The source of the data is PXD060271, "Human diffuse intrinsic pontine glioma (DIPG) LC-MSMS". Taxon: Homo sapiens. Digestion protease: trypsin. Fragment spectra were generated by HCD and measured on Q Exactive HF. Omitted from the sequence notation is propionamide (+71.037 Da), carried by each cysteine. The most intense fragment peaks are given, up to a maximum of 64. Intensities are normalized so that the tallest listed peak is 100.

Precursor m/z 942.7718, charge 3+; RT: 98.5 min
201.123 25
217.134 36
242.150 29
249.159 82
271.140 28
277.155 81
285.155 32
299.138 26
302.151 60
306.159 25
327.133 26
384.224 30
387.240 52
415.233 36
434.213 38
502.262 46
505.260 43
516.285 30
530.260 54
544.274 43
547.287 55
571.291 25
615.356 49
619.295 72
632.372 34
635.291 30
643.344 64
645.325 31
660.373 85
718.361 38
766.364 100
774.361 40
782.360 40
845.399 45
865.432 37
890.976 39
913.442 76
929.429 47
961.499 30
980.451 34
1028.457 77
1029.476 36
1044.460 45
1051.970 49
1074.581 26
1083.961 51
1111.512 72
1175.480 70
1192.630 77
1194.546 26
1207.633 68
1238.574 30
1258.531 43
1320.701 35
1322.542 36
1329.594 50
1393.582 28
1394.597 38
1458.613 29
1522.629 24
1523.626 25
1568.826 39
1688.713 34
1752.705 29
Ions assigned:
* 306.16 = y2+
* 434.21 = y3+
* 505.26 = y4+
* 619.30 = y5+
* 766.36 = y6+
* 913.44 = y7+
* 1028.46 = y8+
* 1175.48 = y9+
* 1322.54 = y10+
* 1393.58 = y11+
* 1522.63 = y12+
* 1752.71 = y14+
* 1083.96 = y18++
* 277.16 = b2+
* 547.29 = b5+
* 660.37 = b6+
* 961.50 = b9+
* 1074.58 = b10+
* 1258.53 = y10-CH4SO+
* 1458.61 = y12-CH4SO+
* 1688.71 = y14-CH4SO+
* 1051.97 = y18-CH4SO++
* 415.23 = b4-H2O+
* 530.26 = b5-NH3+
* 643.34 = b6-NH3+
* 249.16 = a2+
* 632.37 = a6+
* 271.14 = VGN internal
* 285.16 = GNI internal
* 302.15 = PFG internal
* 384.22 = VGNI internal
* 516.29 = PFGIT internal
* 645.33 = PFGITE internal
* 1523.63 = y12+ 13C
ID: LYVGNIPFGITEEAM[+15.9949]M[+15.9949]DFFNAQMR (near certain, 98%)
Modified residues: oxidation on M15 and oxidation on M16
Explained intensity: 57%
Bond coverage: 16 of 23
Observed mass: 2825.294 Da
Order not fixed by the main ion series: L1-Y2, V3-N5, P7-G9, T11-E12, M23-R24